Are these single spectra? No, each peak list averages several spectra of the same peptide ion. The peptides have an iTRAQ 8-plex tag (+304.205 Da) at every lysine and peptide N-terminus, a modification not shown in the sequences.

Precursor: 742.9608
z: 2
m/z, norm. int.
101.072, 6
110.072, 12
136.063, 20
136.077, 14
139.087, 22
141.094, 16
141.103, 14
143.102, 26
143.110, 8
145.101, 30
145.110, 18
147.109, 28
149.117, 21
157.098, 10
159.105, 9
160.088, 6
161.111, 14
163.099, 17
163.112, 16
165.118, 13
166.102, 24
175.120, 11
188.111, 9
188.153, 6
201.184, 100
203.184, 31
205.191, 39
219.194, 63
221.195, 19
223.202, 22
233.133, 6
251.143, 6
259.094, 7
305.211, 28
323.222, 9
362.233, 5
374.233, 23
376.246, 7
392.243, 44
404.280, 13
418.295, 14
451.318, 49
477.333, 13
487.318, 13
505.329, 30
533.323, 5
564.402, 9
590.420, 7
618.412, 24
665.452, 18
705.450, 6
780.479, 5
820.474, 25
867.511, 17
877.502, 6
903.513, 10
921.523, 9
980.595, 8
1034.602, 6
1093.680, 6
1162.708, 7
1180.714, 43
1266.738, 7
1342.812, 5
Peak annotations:
* 451.318 = y1
* 564.402 = y2
* 665.452 = y3
* 780.479 = y4
* 867.511 = y5
* 980.595 = y6
* 1093.680 = y7
* 392.243 = b1
* 505.329 = b2
* 618.412 = b3
* 705.450 = b4
* 820.474 = b5
* 921.523 = b6
* 1034.602 = b7
* 487.318 = b2-H2O
* 903.513 = b6-H2O
* 477.333 = a2
* 590.420 = a3
* 305.211 = intact tag
Match: SLLSDTLK
ID confidence: very strong, 99%
Modifications: only the fixed ones; Elemental formula: C52[13C]14H117N15[15N]2O20; Monoisotopic mass: 1483.9071 Da; Source protein: Pyridoxine/pyridoxal/pyridoxamine kinase (pdxK, P40191); Order taken from the database: none

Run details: The sample under study is from Escherichia coli. The data were collected using HCD fragmentation.